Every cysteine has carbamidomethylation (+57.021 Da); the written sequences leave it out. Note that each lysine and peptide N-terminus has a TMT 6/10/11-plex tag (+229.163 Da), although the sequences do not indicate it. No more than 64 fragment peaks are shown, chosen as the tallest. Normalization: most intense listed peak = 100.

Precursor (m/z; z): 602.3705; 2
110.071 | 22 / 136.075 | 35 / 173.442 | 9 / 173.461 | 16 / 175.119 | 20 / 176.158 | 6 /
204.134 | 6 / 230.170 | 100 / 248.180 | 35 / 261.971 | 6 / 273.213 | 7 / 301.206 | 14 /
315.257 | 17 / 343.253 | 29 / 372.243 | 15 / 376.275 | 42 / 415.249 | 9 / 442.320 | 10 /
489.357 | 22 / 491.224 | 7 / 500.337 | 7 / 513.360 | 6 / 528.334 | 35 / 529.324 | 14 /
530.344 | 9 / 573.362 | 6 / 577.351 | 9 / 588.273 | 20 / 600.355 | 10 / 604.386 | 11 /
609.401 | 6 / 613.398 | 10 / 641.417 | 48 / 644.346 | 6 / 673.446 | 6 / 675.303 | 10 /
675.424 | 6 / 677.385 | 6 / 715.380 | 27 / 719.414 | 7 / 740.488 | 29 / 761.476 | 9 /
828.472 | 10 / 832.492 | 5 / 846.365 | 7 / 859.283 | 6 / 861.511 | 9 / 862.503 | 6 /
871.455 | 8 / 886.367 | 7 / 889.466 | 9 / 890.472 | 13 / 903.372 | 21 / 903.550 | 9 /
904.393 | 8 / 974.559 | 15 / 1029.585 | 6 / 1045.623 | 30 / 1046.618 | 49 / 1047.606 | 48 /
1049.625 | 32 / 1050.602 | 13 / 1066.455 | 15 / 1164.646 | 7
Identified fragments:
230.170  tag ion
273.213  a1
301.206  b1
372.243  b2
376.275  y1
489.357  y2
600.355  b4
604.386  y3
715.380  b5
719.414  y4
828.472  b6
832.492  y5
Leading candidate: AAIDDLK (50%); alternatively AALDDLK (50%)
Observed mass: 1202.726 Da

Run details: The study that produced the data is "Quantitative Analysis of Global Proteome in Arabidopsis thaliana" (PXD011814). The analysed material came from Arabidopsis thaliana. Liquid nitrogen grinding, urea lysis, TCA precipitation, trypsin digestion, TMT 6-plex labelling, high pH RP-HPLC into 18 fractions, nanoLC-MS/MS on Q Exactive with EASY-nLC 1000. Conditions of this sample: material: seedling. The digestion used trypsin. Instrument = Q Exactive; fragmentation = HCD.